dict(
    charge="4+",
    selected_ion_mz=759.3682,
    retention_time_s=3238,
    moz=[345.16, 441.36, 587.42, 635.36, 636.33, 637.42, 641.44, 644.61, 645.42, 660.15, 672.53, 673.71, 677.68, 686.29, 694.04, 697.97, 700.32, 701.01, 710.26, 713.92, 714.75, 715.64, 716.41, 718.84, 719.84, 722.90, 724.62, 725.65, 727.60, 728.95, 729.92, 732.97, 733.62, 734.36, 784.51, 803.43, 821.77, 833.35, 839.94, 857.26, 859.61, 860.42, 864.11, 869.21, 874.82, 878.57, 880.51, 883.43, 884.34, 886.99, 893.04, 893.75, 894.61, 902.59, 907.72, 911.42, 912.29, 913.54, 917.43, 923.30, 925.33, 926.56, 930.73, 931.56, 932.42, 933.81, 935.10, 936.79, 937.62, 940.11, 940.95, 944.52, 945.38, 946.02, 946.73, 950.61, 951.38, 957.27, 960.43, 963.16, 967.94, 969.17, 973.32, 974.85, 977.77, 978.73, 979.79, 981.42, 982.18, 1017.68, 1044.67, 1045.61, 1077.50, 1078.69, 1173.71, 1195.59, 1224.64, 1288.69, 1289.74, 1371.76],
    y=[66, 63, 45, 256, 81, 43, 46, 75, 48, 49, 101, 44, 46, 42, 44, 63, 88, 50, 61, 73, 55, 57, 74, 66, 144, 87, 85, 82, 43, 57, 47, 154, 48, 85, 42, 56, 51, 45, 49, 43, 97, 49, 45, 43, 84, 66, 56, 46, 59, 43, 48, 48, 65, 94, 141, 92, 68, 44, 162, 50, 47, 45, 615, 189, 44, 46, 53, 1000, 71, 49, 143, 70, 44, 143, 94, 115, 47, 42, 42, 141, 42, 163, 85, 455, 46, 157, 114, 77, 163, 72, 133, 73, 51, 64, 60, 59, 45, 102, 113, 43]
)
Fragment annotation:
930.73 y17^2+
635.36 y5-H2O
719.84 y13^2+
859.61 b7
636.33 y5-H2O isotope
880.51 y7
860.42 b7 isotope
913.54 b16^2+
Top hit: K[+27.9949]DSVLC[+57.0215]KWEPPLDDGGSEIINYTLEK - doubtful; alternatively KDSVLC[+57.0215]K[+27.9949]WEPPLDDGGSEIINYTLEK - doubtful; alternatively KDS[+27.9949]VLC[+57.0215]KWEPPLDDGGSEIINYTLEK - doubtful; alternatively [+27.9949]-KDSVLC[+57.0215]KWEPPLDDGGSEIINYTLEK - doubtful
Positional isomers that this scan does not fully resolve.
Observed mass: 3033.444 Da

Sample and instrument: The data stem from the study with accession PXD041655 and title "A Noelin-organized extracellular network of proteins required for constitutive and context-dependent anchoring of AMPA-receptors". Species listed for the study: Mus musculus and Rattus norvegicus. The sample: method: Orbitrap Elite, nanoLC-MS/MS, CID top-10, positive; genotype: wild type; treatment: affinity purification with anti-GluA1-4 antibody mix. The peptides result from digestion with trypsin. The fragmentation method was CID. The fragment scans are low resolution (about ±0.5 m/z).